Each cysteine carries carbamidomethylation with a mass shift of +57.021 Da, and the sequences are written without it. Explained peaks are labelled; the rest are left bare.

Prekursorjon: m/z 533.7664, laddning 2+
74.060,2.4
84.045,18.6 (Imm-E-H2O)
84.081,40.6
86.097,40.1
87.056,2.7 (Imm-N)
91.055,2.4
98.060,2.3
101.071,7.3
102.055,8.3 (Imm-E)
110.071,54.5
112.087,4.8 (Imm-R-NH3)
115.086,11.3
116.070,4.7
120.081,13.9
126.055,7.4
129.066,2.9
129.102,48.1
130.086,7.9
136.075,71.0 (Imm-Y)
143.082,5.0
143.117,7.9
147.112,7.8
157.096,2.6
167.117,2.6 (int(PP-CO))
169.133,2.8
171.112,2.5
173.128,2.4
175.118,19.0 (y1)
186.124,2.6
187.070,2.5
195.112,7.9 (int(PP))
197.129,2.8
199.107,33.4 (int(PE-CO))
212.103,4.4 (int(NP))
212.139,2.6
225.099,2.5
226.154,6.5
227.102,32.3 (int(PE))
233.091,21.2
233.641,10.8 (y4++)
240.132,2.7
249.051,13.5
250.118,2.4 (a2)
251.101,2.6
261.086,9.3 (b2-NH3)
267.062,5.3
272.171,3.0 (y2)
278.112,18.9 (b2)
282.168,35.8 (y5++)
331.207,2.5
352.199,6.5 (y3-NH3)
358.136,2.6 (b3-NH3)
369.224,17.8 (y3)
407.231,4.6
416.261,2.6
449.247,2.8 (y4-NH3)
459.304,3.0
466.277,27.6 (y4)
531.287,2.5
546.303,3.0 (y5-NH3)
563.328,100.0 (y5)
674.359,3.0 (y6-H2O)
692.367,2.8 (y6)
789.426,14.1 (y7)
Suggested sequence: YNPEPPPPR
Estimated probability: 0.99
Modified residues: none
Elemental formula: C49H71N13O14
Calculated mass: 1065.5243 Da
Error: -5.7 ppm
Explained intensity: 57%
Backbone bonds with an ion: 7 of 8

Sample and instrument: Source organism: Homo sapiens. Experimental condition: material: colon mucosa biopsy (sigmoid); clinical group: ulcerative colitis (non-inflamed tissue); method: nanoLC C18, Q Exactive Plus, positive DDA, label-free. Spectra were acquired by HCD fragmentation.